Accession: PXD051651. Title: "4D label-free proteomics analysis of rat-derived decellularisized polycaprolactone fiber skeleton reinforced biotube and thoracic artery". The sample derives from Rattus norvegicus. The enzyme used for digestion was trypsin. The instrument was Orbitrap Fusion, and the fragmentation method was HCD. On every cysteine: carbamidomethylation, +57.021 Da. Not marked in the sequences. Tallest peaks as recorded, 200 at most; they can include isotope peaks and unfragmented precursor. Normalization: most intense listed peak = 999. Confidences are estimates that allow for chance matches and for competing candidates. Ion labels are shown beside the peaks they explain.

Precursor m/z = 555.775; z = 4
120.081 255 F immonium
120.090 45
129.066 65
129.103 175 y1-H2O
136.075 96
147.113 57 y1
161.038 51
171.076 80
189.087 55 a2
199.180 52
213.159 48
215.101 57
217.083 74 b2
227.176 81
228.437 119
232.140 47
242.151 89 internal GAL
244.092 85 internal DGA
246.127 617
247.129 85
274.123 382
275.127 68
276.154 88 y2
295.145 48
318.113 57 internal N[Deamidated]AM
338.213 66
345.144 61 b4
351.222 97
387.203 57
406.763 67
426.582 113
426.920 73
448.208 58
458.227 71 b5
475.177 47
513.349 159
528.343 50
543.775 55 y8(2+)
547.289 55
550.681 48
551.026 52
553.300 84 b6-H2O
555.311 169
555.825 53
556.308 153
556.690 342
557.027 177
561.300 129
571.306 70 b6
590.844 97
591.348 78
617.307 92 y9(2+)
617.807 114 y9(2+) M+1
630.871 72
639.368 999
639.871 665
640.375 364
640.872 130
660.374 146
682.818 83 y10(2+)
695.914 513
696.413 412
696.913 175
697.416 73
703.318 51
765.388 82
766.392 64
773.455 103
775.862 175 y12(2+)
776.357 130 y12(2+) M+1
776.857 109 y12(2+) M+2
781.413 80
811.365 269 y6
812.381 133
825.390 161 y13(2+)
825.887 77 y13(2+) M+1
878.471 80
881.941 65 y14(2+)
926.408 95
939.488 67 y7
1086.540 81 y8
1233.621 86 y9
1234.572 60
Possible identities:
#1 TDGALLVN[Deamidated]AMFFKPHWDEK (confidence 0.95)
Modifications: deamidation on N8; Theoretical neutral mass: 2219.0721 Da; Intensity explained: 25%; Cleavages seen: 12 of 18; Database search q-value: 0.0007; Protein's organism: Rattus norvegicus; Neutral mass: 2219.071 Da; Order not fixed by the main ion series: T1-D2, G3-A4, N8-A9, P14-D17